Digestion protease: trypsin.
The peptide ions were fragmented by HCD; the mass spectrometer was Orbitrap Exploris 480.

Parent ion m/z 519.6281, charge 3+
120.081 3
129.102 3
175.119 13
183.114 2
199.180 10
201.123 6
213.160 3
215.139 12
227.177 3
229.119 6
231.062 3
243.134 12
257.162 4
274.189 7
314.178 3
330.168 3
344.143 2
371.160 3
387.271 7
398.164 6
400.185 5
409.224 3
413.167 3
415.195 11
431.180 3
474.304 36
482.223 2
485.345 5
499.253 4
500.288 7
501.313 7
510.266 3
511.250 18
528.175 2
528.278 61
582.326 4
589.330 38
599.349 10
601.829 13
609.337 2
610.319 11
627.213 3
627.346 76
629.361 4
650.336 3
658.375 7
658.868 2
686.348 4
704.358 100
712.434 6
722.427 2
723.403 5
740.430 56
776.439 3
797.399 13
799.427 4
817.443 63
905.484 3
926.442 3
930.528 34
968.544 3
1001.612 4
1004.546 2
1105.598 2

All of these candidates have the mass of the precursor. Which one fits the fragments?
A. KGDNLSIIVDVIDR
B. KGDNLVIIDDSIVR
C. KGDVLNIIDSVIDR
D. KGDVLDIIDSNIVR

B, KGDNLVIIDDSIVR. Matching the b and y ions to the spectrum gives 3 for A, 15 for B, 10 for C and 4 for D.

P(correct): 99%
Ions assigned: 175.119 is y1; 274.189 is y2; 387.271 is y3; 474.304 is y4; 589.330 is y5; 704.358 is y6; 817.443 is y7; 409.224 is y7(2+); 930.528 is y8; 415.195 is b4; 528.278 is b5; 627.346 is b6; 314.178 is b6(2+); 740.430 is b7; 968.544 is b9; 257.162 is y2-NH3; 686.348 is y6-H2O; 799.427 is y7-H2O; 398.164 is b4-NH3; 510.266 is b5-H2O; 511.250 is b5-NH3; 609.337 is b6-H2O; 610.319 is b6-NH3; 722.427 is b7-H2O; 723.403 is b7-NH3; 599.349 is a6; 712.434 is a7; 183.114 is SI-H2O internal; 199.180 is II-CO internal; 201.123 is SI internal; 213.160 is LV internal; 227.177 is II internal; 229.119 is ID internal; 231.062 is DD internal; 344.143 is IDD internal; 400.185 is GDNL internal; 431.180 is IDDS internal